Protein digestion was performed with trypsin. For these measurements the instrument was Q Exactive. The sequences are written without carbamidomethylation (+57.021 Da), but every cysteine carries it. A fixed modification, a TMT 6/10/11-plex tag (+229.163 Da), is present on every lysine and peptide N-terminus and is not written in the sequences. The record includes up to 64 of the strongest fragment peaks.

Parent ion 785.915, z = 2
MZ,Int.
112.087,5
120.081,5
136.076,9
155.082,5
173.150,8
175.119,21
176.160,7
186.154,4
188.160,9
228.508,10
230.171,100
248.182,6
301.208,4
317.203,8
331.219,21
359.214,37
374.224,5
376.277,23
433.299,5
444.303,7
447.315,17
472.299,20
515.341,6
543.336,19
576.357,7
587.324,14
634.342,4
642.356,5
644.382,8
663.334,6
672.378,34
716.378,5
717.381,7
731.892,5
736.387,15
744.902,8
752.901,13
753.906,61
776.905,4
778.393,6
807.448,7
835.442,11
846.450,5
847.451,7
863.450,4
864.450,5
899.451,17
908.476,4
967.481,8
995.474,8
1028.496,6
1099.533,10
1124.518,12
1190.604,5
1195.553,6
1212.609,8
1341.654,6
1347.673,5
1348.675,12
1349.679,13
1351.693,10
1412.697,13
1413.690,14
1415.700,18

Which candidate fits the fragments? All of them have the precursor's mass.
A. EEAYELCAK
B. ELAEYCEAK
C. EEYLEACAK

The answer is B. Matched b and y ion counts: 6 for A, 16 for B and 6 for C.

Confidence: confident, 99%
Interpreted peaks:
m/z 376.277: y_1
m/z 447.315: y_2
m/z 576.357: y_3
m/z 736.387: y_4
m/z 899.451: y_5
m/z 1028.496: y_6
m/z 1099.533: y_7
m/z 1212.609: y_8
m/z 359.214: b_1
m/z 472.299: b_2
m/z 543.336: b_3
m/z 672.378: b_4
m/z 835.442: b_5
m/z 995.474: b_6
m/z 1124.518: b_7
m/z 1195.553: b_8
m/z 331.219: a_1
m/z 444.303: a_2
m/z 515.341: a_3
m/z 644.382: a_4
m/z 807.448: a_5
m/z 967.481: a_6
m/z 776.905: precursor-H2O^2+
m/z 136.076: Y immonium
m/z 230.171: intact tag